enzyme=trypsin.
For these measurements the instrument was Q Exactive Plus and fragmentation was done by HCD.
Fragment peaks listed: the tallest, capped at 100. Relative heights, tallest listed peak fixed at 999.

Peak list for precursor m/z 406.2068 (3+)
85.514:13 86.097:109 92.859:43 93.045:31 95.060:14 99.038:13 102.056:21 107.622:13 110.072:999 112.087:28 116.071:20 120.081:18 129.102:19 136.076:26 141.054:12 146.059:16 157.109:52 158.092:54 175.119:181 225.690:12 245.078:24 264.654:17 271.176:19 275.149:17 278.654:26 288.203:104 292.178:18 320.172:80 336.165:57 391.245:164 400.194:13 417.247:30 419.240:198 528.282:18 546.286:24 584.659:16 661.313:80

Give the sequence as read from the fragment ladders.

The precursor ion at m/z 406.2068 carries charge 3+, so its neutral mass is 1215.599 Da.

y series from the C-terminal end, starting value H2O + H+ (19.018):
y1 175.119: +156.101 = R
y2 288.203: +113.084 = L/I
y3 417.247: +129.044 = E
y4 546.286: +129.039 = E
y5 661.313: +115.027 = D
Gap between the last y ion and the whole peptide (MH+): 555.29 = a stretch of undetermined residues

b series, reading in from the N-terminus, initial value a proton (1.007):
b2 320.172: +319.165 = a gap that fits R + Y (order open)
b3 419.240: +99.068 = V

Across the two ladders, b 419.240 to the complement of y 661.313: 137.06 = H

Partial sequence: [319.165]VHDEELR. Mass does not tell L from I, so L stands for either.

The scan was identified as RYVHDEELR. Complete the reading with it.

Gap 319.165 -> RY (319.164)
Its calculated mass is 1215.600 Da, and the precursor gives 1215.599.

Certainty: very high, 99%
Fragment matches:
110.072,imm. H
419.240,b3
175.119,y1
391.245,a3
86.097,imm. L/I
288.203,y2
661.313,y5
320.172,b2
336.165,b5²⁺
158.092,y1-NH3
157.109,y1-H2O
417.247,y3
112.087,imm. R-NH3
278.654,b4²⁺
136.076,imm. Y
546.286,y4
245.078,int(DE)
102.056,imm. E
271.176,y2-NH3
292.178,a2
528.282,y4-H2O